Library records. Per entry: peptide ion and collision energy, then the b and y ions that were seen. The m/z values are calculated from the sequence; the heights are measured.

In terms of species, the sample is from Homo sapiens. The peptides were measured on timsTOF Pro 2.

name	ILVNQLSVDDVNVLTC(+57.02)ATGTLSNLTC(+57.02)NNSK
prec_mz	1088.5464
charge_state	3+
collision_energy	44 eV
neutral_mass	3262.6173
|m/e|rel. int.|label|
|---|---|---|
|1037.468|0.56|y9+|
|950.436|1.00|y8+|
|836.393|0.54|y7+|
|723.309|0.24|y6+|

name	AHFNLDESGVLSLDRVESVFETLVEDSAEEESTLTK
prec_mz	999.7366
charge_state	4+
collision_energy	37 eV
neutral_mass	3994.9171
|m/e|rel. int.|label|
|---|---|---|
|1651.791|0.11|y15+|
|1437.659|0.25|y13+|
|1394.195|0.12|b25++|
|1338.591|0.76|y12+|
|1329.674|0.26|b24++|
|1280.140|1.00|b23++|
|1223.598|0.45|b22++|
|1209.548|0.38|y11+|
|1173.074|0.37|b21++|
|1108.553|0.33|b20++|
|1094.521|0.11|y10+|
|1035.019|0.65|b19++|
|1007.489|0.12|y9+|
|941.968|0.36|b17++|
|936.452|0.24|y8+|
|877.447|0.70|b16++|
|807.409|0.73|y7+|
|678.367|0.24|y6+|
|549.324|0.52|y5+|
|535.749|0.68|b10++|
|462.292|0.45|y4+|
|361.245|0.42|y3+|
|248.160|0.51|y2+|

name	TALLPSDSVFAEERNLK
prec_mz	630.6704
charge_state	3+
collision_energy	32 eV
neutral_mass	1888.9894
|m/e|rel. int.|label|
|---|---|---|
|1491.744|0.25|y13+|
|1394.691|0.29|y12+|
|1192.632|0.91|y10+|
|1105.600|0.28|y9+|
|1006.532|0.13|y8+|
|884.472|0.14|b9+|
|859.463|0.15|y7+|
|859.460|0.48|y15++|
|802.918|0.92|y14++|
|788.426|0.54|y6+|
|746.376|1.00|y13++|
|698.372|0.14|b7+|
|697.849|0.33|y12++|
|659.383|0.29|y5+|
|654.333|0.70|y11++|
|596.820|0.57|y10++|
|503.769|0.63|y8++|
|286.176|0.99|b3+|

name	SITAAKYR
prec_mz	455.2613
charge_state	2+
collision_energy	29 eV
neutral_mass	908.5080
|m/e|rel. int.|label|
|---|---|---|
|822.483|0.13|y7+|
|709.399|1.00|y6+|
|608.352|0.69|y5+|
|572.340|0.16|b6+|
|537.314|0.42|y4+|
|466.277|0.13|y3+|
|444.245|0.04|b5+|
|373.208|0.22|b4+|
|338.182|0.07|y2+|
|302.171|0.07|b3+|

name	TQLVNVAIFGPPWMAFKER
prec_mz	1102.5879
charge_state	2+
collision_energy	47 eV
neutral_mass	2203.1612
|m/e|rel. int.|label|
|---|---|---|
|1648.867|0.24|y14+|
|1549.798|0.80|y13+|
|1478.761|0.20|y12+|
|1365.677|0.43|y11+|
|1218.609|0.24|y10+|
|1161.587|0.22|y9+|
|986.567|1.00|b9+|
|726.414|0.20|b7+|
|655.377|0.73|b6+|
|650.362|0.20|y5+|
|579.325|0.22|y4+|
|556.309|0.20|b5+|
|442.266|0.20|b4+|
|432.257|0.27|y3+|

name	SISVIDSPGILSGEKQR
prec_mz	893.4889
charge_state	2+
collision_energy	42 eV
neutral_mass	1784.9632
|m/e|rel. int.|label|
|---|---|---|
|1399.754|0.20|y13+|
|1286.670|0.42|y12+|
|1171.643|0.41|y11+|
|1084.611|1.00|y10+|
|987.558|0.32|y9+|
|969.525|0.10|b10+|
|930.537|0.25|y8+|
|817.453|0.50|y7+|
|799.420|0.11|b8+|
|704.369|0.42|y6+|
|702.367|0.12|b7+|
|617.337|0.12|y5+|
|615.335|0.66|b6+|
|560.315|0.33|y4+|
|500.308|0.56|b5+|
|431.272|0.73|y3+|
|387.224|0.83|b4+|
|288.155|0.12|b3+|

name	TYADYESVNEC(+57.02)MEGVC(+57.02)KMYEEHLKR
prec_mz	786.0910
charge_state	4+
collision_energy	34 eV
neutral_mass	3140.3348
|m/e|rel. int.|label|
|---|---|---|
|1678.804|0.08|y13+|
|1403.601|0.07|y22++|
|1264.555|0.29|y20++|
|1233.641|0.09|y9+|
|1200.034|0.41|y19++|
|1156.518|0.20|y18++|
|1106.984|0.44|y17++|
|1105.546|0.48|y8+|
|1049.963|0.08|y16++|
|1043.432|0.28|b9+|
|985.441|0.09|y15++|
|974.505|0.18|y7+|
|905.426|0.24|y14++|
|839.906|0.65|y13++|
|830.320|0.08|b7+|
|775.384|0.08|y12++|
|743.288|0.22|b6+|
|697.339|0.51|y10++|
|682.399|0.07|y5+|
|614.246|0.08|b5+|
|553.357|0.07|y4+|
|451.182|0.33|b4+|
|416.298|0.10|y3+|
|341.703|0.50|y5++|
|303.214|0.62|y2+|
|265.118|1.00|b2+|

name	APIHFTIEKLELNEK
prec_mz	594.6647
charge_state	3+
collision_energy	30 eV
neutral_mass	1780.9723
|m/e|rel. int.|label|
|---|---|---|
|1363.747|0.16|y11+|
|1216.678|0.49|y10+|
|1002.547|0.56|y8+|
|909.483|0.23|b8+|
|855.975|0.25|y14++|
|780.440|0.11|b7+|
|750.906|0.61|y12++|
|745.409|0.42|y6+|
|682.377|0.11|y11++|
|667.356|0.24|b6+|
|640.356|0.28|b11++|
|632.325|0.46|y5+|
|608.843|0.35|y10++|
|575.835|0.47|b10++|
|566.309|0.57|b5+|
|558.319|0.26|y9++|
|503.282|0.58|y4+|
|437.256|1.00|y7++|
|419.240|0.29|b4+|
|390.198|0.41|y3+|

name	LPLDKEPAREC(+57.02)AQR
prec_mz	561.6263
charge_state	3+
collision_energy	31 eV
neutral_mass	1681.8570
|m/e|rel. int.|label|
|---|---|---|
|785.394|0.21|y13++|
|736.867|1.00|y12++|
|680.325|0.81|y11++|
|663.288|0.32|y5+|
|622.812|0.65|y10++|
|558.764|0.36|y9++|
|534.245|0.20|y4+|
|494.243|0.48|y8++|
|211.144|0.52|b2+|

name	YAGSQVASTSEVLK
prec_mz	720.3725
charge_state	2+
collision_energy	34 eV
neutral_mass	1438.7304
|m/e|rel. int.|label|
|---|---|---|
|1276.674|0.16|y13+|
|1205.637|0.29|y12+|
|1148.616|0.46|y11+|
|1061.584|0.28|y10+|
|933.525|0.58|y9+|
|834.457|1.00|y8+|
|763.420|0.46|y7+|
|677.325|0.49|b7+|
|676.388|0.20|y6+|
|606.288|0.44|b6+|
|575.340|0.61|y5+|
|507.220|0.24|b5+|
|488.308|0.11|y4+|
|379.161|0.51|b4+|
|260.197|0.11|y2+|
|235.108|0.59|b2+|

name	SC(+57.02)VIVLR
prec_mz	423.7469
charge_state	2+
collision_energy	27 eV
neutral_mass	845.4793
|m/e|rel. int.|label|
|---|---|---|
|759.455|0.18|y6+|
|599.424|0.68|y5+|
|500.355|1.00|y4+|
|387.271|0.54|y3+|
|347.138|0.09|b3+|
|288.203|0.19|y2+|
|248.070|0.13|b2+|